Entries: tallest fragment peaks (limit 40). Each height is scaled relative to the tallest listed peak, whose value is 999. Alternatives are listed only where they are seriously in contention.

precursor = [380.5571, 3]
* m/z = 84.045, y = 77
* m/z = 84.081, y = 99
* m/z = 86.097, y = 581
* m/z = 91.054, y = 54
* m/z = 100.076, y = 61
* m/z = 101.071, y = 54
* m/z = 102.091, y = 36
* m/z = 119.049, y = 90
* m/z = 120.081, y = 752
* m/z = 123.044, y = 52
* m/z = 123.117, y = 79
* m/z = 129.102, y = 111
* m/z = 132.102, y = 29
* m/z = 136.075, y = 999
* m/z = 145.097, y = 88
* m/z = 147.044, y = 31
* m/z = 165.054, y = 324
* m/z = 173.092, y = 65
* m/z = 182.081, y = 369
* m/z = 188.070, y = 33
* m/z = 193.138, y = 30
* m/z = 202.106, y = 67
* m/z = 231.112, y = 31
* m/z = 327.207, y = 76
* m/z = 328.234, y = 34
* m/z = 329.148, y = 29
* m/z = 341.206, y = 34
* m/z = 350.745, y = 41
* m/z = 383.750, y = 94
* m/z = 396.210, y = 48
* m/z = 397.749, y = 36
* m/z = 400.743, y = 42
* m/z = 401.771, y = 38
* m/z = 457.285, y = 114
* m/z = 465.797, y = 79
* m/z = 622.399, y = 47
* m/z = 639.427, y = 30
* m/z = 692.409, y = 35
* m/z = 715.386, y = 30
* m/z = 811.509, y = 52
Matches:
* ATKRLLQFY	99%
Matched intensity: 67%; Backbone bonds with an ion: 4 of 8; Protein's organism: Homo sapiens; Stretches of unproven order: A1-T2, K3-R4, L5-Q7
Explained peaks: 84.045 -> immonium Q-NH3, 84.081 -> immonium K-NH3, 86.097 -> immonium L/I, 101.071 -> immonium Q, 120.081 -> immonium F, 136.075 -> immonium Y, 145.097 -> a2, 173.092 -> b2, 182.081 -> y1, 329.148 -> y2, 397.749 -> b7-NH3++, 457.285 -> b4, 811.509 -> b7

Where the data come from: Derived from Homo sapiens. Enzyme field: none; sample not digested. Data were collected on Q Exactive HF.